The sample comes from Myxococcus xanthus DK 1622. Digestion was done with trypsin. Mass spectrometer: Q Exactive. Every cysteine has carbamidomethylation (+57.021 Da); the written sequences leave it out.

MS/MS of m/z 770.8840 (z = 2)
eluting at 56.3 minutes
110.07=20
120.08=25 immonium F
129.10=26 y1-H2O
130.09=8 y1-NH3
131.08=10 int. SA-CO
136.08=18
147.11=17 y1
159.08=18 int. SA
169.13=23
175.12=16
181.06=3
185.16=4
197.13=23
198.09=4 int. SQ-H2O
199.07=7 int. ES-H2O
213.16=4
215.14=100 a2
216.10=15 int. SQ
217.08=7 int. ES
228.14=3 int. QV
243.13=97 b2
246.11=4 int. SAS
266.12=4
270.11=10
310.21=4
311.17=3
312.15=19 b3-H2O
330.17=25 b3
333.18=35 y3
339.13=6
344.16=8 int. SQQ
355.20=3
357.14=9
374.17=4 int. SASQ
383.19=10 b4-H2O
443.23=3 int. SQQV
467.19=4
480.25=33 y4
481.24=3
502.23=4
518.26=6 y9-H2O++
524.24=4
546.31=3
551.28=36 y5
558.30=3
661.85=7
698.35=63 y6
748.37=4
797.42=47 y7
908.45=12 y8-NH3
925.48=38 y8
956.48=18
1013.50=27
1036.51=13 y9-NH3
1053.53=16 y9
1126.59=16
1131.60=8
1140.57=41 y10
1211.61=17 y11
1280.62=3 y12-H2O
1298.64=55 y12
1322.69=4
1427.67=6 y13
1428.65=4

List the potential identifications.
IESASQQVFAFGEK (confidence 99%)
Probable co-eluting peptide: FAPVLGPSVDNPATR (2+), giving 175.12 y1 | 558.30 y5 | 956.48 y9 | 1013.50 y10 | 1126.59 y11